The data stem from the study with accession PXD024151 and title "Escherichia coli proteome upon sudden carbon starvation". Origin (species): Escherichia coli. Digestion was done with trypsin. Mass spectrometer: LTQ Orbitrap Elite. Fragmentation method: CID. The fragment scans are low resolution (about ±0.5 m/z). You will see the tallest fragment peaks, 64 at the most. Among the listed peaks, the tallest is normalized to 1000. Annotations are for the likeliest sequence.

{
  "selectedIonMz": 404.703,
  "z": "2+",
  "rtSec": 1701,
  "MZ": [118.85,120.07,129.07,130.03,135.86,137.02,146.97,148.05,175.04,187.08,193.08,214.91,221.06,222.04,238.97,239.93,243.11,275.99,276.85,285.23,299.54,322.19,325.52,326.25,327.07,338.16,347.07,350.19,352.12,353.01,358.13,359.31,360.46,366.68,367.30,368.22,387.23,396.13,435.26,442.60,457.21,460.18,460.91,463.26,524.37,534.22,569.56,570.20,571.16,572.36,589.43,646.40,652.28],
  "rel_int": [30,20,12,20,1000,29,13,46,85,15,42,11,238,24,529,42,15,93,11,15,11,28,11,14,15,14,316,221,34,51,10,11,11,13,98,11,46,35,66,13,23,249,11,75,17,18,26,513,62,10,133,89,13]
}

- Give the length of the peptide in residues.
  A total of 7 residues.

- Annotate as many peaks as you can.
  238.97 -> y2; 352.12 -> y3; 347.07 -> y6 2+; 457.21 -> b4; 570.20 -> b5; 367.30 -> b6 2+; 221.06 -> y2-H2O; 135.86 -> Y immonium; 571.16 -> b5 M+1

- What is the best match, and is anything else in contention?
  DRANIYG 85%; something else 15%

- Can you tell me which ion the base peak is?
  m/z: 135.86 | Ion: Y immonium | Description: the immonium ion of tyrosine